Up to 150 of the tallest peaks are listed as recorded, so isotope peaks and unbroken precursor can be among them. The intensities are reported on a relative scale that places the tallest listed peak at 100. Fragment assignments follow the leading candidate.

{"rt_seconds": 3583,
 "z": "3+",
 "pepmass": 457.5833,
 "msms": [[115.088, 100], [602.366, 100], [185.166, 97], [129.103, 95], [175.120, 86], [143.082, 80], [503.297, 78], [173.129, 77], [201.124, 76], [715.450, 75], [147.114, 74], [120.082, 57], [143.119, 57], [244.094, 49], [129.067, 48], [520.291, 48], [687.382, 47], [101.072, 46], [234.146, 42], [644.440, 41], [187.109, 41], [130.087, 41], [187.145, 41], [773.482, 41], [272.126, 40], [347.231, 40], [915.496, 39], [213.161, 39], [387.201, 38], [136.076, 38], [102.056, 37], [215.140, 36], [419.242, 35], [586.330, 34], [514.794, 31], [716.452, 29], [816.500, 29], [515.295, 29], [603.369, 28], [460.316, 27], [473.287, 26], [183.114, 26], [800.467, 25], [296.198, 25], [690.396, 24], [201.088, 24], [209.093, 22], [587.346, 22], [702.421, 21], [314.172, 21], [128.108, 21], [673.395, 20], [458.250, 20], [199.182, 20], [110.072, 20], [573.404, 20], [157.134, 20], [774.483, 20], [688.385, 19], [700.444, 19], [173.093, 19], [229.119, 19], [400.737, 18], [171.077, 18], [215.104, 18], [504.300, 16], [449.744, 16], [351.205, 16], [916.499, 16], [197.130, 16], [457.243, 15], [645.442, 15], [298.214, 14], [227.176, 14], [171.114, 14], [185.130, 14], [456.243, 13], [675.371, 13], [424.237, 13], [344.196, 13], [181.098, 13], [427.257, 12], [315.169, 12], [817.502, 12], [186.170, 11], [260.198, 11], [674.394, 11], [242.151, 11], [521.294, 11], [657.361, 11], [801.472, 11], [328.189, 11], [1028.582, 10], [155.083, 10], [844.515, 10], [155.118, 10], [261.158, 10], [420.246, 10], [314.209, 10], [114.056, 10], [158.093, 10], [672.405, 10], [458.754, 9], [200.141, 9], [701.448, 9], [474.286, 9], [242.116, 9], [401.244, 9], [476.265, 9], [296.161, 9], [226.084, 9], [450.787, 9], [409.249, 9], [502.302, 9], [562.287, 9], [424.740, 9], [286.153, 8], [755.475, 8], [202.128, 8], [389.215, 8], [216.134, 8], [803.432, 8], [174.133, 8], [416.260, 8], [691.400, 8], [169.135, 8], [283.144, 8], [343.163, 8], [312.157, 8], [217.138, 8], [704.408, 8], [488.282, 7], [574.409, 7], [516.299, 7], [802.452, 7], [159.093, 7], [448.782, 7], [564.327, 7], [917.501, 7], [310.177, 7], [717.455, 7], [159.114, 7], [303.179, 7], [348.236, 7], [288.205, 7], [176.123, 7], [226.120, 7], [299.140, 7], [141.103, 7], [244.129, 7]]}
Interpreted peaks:
* 175.120 = y1
* 387.201 = y3
* 586.330 = y5
* 687.382 = y6
* 344.196 = y6 2+
* 800.467 = y7
* 400.737 = y7 2+
* 915.496 = y8
* 1028.582 = y9
* 514.794 = y9 2+
* 564.327 = y10 2+
* 129.067 = b2
* 244.094 = b3
* 343.163 = b4
* 158.093 = y1-NH3
* 226.084 = b3-H2O
* 101.072 = a2
* 315.169 = a4
* 176.123 = y1 13C
* 515.295 = y9 2+ 13C
* 688.385 = y6 13C
* 801.472 = y7 13C
* 916.499 = y8 13C
* 917.501 = y8 13C2
Candidate: AGDVLDLTAKPDR [very strong, 99%]
Formula: C58H99N17O21 | Monoisotopic mass: 1369.7201 Da | Error: +5.8 ppm | Cleavages seen: 9 of 12 | Organism: Candida albicans | Residues whose order the peaks leave open: A1-G2, A9-K10, P11-D12
Probable second peptide in the scan: AAEALLLSK (2+, m/z 458.28): b2 143.082, y1 147.114, y2 234.146, b3 272.126, y3 347.231, y4 460.316, y5 573.404, y6 644.440, y7 773.482, y8 844.515

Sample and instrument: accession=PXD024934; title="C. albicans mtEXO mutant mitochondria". The sample originates from Candida albicans. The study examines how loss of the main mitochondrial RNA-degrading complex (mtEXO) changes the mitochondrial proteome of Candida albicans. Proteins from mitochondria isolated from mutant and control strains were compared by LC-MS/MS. Sample conditions: material: isolated mitochondria; extract: FASP trypsin digest. Digestion: trypsin. For these measurements the instrument was LTQ Orbitrap Elite and fragmentation was done by HCD.